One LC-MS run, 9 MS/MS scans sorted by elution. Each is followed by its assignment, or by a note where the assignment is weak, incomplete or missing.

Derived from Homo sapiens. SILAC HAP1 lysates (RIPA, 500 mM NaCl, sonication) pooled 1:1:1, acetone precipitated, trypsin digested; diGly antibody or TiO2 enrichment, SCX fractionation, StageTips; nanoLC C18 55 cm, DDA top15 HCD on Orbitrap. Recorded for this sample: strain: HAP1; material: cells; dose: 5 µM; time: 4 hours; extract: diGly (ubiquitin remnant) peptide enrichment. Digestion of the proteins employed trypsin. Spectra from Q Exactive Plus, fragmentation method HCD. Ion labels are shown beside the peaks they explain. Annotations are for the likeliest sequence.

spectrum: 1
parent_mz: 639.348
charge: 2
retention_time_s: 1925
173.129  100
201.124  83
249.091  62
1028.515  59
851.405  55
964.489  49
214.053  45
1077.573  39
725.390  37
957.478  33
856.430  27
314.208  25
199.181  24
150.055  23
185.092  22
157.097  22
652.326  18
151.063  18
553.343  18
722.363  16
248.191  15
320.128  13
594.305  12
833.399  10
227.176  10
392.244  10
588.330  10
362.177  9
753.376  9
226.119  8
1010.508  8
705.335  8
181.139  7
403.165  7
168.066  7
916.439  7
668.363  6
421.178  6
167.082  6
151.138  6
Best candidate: no confident match

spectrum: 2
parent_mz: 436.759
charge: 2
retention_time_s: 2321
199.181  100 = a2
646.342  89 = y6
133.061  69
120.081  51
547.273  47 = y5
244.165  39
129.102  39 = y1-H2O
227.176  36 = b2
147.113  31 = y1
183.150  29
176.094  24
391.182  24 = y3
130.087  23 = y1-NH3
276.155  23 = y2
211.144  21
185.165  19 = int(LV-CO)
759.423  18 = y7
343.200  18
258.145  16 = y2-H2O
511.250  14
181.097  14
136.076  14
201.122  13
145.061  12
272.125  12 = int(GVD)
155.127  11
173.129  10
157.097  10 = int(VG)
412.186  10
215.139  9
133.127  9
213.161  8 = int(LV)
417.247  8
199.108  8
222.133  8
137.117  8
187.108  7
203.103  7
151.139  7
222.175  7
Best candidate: LLVGVDEK
Probability correct: 95%
Elemental formula: C39H69N9O13
Intensity explained: 54%
Backbone bonds with an ion: 6 of 7
Taxon: Homo sapiens

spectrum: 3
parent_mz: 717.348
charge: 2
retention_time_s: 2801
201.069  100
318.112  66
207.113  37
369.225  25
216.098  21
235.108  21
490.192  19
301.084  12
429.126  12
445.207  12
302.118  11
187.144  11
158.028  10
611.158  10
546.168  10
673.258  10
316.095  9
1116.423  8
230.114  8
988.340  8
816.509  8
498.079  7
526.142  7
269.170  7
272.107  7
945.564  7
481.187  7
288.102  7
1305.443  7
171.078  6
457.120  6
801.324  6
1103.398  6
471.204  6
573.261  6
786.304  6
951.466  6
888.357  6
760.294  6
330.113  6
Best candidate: unidentified

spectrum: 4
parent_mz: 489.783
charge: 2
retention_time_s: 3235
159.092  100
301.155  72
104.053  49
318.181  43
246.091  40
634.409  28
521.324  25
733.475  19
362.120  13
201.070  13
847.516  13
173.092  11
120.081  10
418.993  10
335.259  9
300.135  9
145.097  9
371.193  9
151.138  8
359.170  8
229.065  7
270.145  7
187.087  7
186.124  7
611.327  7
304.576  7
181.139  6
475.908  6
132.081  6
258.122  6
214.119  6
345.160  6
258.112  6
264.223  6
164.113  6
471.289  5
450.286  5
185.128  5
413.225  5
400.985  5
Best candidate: not identified

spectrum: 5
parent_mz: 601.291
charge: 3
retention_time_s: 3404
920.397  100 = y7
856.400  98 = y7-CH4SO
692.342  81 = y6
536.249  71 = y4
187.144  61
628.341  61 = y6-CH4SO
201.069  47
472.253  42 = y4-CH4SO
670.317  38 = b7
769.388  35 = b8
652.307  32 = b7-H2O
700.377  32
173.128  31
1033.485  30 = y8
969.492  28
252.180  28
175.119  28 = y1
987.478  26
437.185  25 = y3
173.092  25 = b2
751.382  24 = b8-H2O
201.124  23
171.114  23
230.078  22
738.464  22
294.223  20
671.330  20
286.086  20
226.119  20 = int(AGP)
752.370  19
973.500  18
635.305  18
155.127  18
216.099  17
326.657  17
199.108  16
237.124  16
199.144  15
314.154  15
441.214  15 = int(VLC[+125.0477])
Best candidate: TAGPQSQVLC[+125.0477]GVVM[+15.9949]DR
Probability correct: 90%
Taxon: Homo sapiens

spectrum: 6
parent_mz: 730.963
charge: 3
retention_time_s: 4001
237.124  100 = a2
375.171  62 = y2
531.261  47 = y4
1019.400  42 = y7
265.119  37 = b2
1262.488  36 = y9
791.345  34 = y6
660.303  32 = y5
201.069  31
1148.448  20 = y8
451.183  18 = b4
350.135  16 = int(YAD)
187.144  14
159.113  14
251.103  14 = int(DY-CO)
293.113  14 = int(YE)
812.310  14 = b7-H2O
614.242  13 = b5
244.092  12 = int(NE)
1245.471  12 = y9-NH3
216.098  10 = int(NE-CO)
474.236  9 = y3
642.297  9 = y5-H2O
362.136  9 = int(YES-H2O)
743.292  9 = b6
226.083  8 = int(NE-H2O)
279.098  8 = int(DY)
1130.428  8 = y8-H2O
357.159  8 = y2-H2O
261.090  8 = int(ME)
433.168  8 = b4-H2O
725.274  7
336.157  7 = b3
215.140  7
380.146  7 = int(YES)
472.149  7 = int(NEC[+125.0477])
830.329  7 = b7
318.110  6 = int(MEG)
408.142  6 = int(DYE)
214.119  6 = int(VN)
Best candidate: TYADYESVNEC[+125.0477]MEGVC[+125.0477]K
Probability correct: 90%
Taxon: Homo sapiens

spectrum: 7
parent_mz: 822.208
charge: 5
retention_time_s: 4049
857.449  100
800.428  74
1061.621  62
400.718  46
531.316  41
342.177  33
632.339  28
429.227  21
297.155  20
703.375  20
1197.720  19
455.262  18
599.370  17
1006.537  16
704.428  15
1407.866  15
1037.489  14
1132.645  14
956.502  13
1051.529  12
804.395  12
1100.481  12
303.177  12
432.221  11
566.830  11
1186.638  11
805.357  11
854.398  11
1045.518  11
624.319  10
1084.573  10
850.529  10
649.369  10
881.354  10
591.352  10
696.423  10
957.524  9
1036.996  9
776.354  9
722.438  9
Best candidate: no confident match

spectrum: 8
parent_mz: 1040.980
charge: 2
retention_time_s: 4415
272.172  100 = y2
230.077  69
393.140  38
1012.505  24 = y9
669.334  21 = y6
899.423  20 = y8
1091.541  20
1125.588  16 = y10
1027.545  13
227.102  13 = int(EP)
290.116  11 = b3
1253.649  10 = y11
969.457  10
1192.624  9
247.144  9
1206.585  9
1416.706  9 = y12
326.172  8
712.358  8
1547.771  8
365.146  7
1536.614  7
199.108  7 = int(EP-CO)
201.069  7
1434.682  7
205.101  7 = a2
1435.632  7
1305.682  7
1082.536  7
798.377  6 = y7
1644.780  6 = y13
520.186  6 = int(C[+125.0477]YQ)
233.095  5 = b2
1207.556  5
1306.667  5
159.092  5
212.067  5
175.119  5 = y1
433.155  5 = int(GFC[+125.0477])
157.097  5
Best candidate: TMGFC[+125.0477]YQILTEPNADPR
Probability correct: 90%
Taxon: Homo sapiens

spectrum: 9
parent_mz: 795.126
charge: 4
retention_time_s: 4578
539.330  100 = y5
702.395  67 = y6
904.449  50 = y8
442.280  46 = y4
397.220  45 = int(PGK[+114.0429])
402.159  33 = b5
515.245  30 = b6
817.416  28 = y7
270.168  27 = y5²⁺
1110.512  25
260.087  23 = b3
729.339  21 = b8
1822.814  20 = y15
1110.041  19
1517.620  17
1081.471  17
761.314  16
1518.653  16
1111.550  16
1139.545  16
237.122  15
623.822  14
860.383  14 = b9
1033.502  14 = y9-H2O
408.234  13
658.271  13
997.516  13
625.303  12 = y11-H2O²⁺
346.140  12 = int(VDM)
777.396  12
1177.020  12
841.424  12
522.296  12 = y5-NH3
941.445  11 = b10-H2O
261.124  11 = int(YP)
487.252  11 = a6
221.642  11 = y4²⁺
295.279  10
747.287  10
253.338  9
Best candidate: SGDAAIVDMVPGK[+114.0429]PMC[+125.0477]VESFSDYPPLGR
Probability correct: 90%